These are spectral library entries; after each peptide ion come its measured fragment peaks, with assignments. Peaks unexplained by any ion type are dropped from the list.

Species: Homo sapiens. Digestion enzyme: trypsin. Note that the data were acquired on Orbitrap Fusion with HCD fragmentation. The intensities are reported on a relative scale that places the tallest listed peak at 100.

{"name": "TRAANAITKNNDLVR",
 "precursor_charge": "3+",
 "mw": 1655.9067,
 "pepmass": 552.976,
 "masses": [175.118, 387.273, 514.271, 547.298, 557.315, 585.311, 616.335, 670.399, 698.403, 730.383, 799.437, 858.482, 959.534],
 "heights": [42, 34, 21, 56, 23, 100, 27, 24, 38, 78, 17, 30, 36],
 "ion": ["y1", "y3", "b5", "parent-NH3+++", "a6", "b6", "y5", "a7", "b7", "y6", "b8", "y7", "y8"]}
Confidence: 99%